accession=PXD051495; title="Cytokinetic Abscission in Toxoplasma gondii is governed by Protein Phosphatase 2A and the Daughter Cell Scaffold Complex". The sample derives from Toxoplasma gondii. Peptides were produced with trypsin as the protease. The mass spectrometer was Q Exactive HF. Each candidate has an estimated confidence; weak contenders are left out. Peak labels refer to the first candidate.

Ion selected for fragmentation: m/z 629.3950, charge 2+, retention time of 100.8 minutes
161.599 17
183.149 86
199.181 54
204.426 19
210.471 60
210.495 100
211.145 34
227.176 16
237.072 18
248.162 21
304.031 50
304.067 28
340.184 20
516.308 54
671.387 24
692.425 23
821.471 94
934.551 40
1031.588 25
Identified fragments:
* 248.162 = y2 +TK
* 692.425 = y6
* 821.471 = y7 +E
* 934.551 = y8 +I
* 1031.588 = y9 +P
* 516.308 = y9^2+
* 227.176 = b2 +LL
* 199.181 = a2
* 340.184 = int(PIE)
First choice: LLPIEFLALTK
ID confidence: almost certain, 99%
PTMs: none; Chemical formula: C62H104N12O15; Precursor error: +0.8 ppm; Explained intensity: 44%; Bond coverage: 5 of 10; From protein: Eukaryotic translation initiation factor 2A (TGME49_258740, A0A125YPB8); Protein's organism: Toxoplasma gondii